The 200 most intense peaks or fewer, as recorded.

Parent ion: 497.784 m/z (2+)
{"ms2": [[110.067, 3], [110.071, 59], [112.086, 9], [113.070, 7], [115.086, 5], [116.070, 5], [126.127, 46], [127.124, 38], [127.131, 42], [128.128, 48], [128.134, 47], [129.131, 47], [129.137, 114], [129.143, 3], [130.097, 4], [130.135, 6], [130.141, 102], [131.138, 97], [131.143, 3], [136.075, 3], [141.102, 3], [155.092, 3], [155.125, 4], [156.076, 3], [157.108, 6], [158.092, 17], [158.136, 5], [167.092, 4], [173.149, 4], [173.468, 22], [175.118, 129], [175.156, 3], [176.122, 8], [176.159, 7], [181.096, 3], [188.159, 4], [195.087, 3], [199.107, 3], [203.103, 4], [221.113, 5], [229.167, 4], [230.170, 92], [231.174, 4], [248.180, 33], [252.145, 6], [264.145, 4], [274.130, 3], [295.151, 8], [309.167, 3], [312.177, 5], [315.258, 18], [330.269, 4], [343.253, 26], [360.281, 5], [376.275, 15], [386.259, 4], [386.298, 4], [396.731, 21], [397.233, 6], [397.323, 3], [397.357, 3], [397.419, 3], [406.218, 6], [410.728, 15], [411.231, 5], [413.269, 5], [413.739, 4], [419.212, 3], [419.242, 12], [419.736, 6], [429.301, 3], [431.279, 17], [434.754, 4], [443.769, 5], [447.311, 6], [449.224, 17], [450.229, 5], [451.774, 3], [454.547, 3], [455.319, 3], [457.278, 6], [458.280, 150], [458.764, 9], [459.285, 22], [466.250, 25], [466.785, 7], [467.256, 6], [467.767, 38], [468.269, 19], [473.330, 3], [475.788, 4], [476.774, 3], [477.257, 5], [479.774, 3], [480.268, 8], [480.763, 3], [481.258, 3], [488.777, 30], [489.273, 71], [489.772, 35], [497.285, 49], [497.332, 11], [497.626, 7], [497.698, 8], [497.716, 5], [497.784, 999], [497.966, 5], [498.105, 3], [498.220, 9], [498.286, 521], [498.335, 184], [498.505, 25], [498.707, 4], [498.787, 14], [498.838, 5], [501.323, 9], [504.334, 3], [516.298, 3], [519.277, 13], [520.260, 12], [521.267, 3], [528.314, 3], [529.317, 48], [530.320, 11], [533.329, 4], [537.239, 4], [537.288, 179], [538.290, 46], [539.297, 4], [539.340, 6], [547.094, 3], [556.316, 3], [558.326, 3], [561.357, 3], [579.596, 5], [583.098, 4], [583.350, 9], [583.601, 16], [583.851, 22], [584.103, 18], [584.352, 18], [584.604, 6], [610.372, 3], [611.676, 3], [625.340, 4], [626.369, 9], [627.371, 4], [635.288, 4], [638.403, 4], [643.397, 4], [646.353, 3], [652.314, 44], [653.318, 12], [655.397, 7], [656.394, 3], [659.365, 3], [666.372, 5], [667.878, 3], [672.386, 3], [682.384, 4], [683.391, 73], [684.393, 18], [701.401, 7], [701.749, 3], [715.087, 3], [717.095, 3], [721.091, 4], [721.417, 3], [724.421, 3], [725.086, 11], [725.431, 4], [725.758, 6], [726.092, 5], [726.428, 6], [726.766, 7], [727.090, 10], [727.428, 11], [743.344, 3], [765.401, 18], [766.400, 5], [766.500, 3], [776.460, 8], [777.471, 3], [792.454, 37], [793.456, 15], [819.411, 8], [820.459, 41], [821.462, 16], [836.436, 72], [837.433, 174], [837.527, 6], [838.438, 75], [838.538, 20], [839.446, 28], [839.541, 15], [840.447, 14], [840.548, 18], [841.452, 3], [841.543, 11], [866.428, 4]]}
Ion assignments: 110.071 [Imm-H] | 112.086 [Imm-R-NH3] | 126.127 [reporter ion] | 127.124 [reporter ion] | 127.131 [reporter ion] | 128.128 [reporter ion] | 128.134 [reporter ion] | 129.131 [reporter ion] | 129.137 [reporter ion] | 129.143 [reporter ion] | 130.135 [reporter ion] | 130.141 [reporter ion] | 131.138 [reporter ion] | 131.143 [reporter ion] | 157.108 [y1-H2O] | 158.092 [y1-NH3] | 167.092 [int. GH-CO] | 175.118 [y1] | 176.122 [y1 13C] | 195.087 [int. GH] | 230.170 [intact tag] | 231.174 [intact tag 13C] | 295.151 [y2-NH3] | 312.177 [y2] | 315.258 [a1] | 343.253 [b1] | 410.728 [b6 2+] | 411.231 [b6 2+ 13C] | 449.224 [y4-NH3] | 450.229 [y4-NH3 13C] | 458.280 [b2] | 459.285 [b2 13C] | 466.250 [y4] | 467.256 [y4 13C] | 488.777 [prec-H2O 2+] | 489.273 [prec-NH3 2+] | 489.772 [prec-NH3 2+ 13C] | 497.784 [prec 2+] | 501.323 [a3] | 520.260 [y5-NH3] | 521.267 [y5-NH3 13C] | 529.317 [b3] | 530.320 [b3 13C] | 537.288 [y5] | 538.290 [y5 13C] | 539.297 [y5 13C2] | 626.369 [b4] | 627.371 [b4 13C] | 635.288 [y6-NH3] | 652.314 [y6] | 653.318 [y6 13C] | 655.397 [a5] | 683.391 [b5] | 684.393 [b5 13C]
Leading candidate: [TMT6plex]-IDAPGHR
Match confidence: secure
PTMs: a TMT 6/10/11-plex tag on the N-terminus; Backbone bonds with an ion: 6 of 6; Precursor neutral mass: 993.553 Da; Stretches of unproven order: none

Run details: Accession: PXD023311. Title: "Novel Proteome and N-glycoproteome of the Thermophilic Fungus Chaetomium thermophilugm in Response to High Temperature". Source species: Thermochaetoides thermophila. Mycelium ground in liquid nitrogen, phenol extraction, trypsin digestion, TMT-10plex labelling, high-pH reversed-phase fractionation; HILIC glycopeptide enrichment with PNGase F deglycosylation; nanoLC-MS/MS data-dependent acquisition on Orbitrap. Enzyme used for proteolysis: trypsin. Instrument and fragmentation method: Q Exactive Plus, HCD.